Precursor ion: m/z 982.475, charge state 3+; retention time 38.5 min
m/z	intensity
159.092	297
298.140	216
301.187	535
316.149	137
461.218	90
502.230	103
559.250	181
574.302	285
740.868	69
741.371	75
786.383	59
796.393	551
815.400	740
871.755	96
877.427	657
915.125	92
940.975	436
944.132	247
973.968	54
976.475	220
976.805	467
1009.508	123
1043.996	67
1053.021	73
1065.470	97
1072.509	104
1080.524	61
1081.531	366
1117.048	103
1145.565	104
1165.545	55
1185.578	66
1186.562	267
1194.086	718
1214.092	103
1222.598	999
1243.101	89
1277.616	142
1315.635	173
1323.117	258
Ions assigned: 159.09: immonium W; 298.14: b3-H2O; 301.19: y3; 316.15: b3; 461.22: y4; 502.23: b4; 559.25: b5; 574.30: y5; 740.87: y13++; 741.37: y13++ 13C; 786.38: y7; 877.43: y25+++; 915.13: y26+++; 940.98: y17++; 944.13: y27+++; 976.48: p-H2O+++; 976.81: p-NH3+++; 1009.51: y18++; 1053.02: y19++; 1065.47: b11; 1080.52: b21++; 1081.53: y20++; 1117.05: y21++; 1145.57: y22++; 1185.58: y23-NH3++; 1186.56: b23++; 1194.09: y23++; 1214.09: y24-NH3++; 1222.60: y24++; 1243.10: b24++; 1315.64: y25++; 1323.12: b25++
Matches:
#1 DSLWGPGAGSHPFGVHNSRLSPDLC(cam)PGK (99%)
Molecular formula: C129H193N39O39S
Calculated monoisotopic mass: 2944.4039 Da
Intensity explained: 81%
Bonds covered: 16 of 27

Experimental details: Fragmentation = HCD. These are synthetic peptides, not a digest.